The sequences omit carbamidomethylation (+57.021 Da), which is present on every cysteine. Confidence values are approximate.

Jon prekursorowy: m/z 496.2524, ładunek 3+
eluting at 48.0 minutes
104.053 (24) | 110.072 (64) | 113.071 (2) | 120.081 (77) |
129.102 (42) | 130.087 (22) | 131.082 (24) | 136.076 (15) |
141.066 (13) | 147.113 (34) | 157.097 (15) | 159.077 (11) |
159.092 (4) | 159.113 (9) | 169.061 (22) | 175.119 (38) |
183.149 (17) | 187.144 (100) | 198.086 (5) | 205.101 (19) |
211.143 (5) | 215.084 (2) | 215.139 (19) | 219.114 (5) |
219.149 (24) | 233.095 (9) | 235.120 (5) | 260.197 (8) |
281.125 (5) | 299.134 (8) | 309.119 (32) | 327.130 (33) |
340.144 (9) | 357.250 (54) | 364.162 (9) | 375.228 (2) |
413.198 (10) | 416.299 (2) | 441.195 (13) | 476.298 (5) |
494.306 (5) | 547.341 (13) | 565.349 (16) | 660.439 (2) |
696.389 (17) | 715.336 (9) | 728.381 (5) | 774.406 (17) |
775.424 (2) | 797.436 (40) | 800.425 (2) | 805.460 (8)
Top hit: EGGTMTLTMAHPLK
Reliability: 99%
Chemical formula: C63H107N17O20S2 | Monoisotopic mass: 1485.7320 Da | Intensity explained: 44% | Bond coverage: 7 of 13 | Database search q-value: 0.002
Annotation:
mz,ion
147.11,y1
260.20,y2
357.25,y3
494.31,y4
565.35,y5
696.39,y6
797.44,y7
129.10,y1-H2O
130.09,y1-NH3
476.30,y4-H2O
169.06,b2-H2O
327.13,b4-H2O
159.08,a2
340.14,internal MAH
441.20,internal TMAH
104.05,imm M
110.07,imm H

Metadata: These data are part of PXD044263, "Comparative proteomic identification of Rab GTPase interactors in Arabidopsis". Sample species: Arabidopsis thaliana. Experimental condition: strain: Col-0; material: roots; treatment: naphthyl acetic acid; dose: 5 µM; time: 3 days after treatment (17 days growth); medium: 0.3x Murashige and Skoog, 1% sucrose, liquid; extract: anti-GFP co-immunoprecipitation of crosslinked microsomes. Cleavage enzyme: trypsin. Run on Q Exactive.